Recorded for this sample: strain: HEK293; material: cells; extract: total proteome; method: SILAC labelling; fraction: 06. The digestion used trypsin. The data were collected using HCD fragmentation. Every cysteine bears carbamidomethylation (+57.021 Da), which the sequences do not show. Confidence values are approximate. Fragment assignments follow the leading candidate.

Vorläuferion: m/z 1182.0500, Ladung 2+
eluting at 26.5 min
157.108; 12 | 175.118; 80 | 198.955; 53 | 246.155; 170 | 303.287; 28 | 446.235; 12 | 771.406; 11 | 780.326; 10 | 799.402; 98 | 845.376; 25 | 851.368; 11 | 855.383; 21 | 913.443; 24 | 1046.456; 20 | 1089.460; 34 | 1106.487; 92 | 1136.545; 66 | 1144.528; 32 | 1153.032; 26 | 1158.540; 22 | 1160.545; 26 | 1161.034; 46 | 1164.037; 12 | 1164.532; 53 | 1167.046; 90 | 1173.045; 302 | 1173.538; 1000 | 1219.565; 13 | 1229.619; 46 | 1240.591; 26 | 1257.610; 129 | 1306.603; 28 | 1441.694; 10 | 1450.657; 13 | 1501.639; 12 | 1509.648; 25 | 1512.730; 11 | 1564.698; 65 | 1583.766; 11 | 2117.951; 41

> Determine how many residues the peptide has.
Residue count: 23.

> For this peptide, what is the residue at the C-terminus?
R, that is, arginine.

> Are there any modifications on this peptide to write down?
No modifications to list.

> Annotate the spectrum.
175.118: y1; 246.155: y2; 446.235: y4; 780.326: y7; 851.368: y8; 1106.487: y11; 1219.565: y12; 1306.603: y13; 1450.657: y15; 1564.698: y16; 799.402: b7; 913.443: b8; 1144.528: b11; 1257.610: b12; 1441.694: b14; 1512.730: b15; 1583.766: b16; 2117.951: b21; 157.108: y1-H2O; 1089.460: y11-NH3; 1240.591: b12-NH3; 771.406: a7; 1229.619: a12; 1173.045: precursor-H2O++; 1173.538: precursor-NH3++

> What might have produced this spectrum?
RLNQSAENGSSLPSAASSCAEAR
Posterior probability: 0.99

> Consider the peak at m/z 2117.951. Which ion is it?
m/z 2117.951, ion b21, the first 21 residues (RLNQSAENGSSLPSAASSCAE), charge 1+.

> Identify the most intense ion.
The peak at m/z 1173.538 is the ion precursor-NH3++, which here means the whole peptide after loss of ammonia.

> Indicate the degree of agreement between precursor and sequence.
Compared with the calculated m/z (1182.0539), the error amounts to -3.3 ppm.

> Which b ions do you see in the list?
b7, b8, b11, b12, b14, b15, b16 and b21.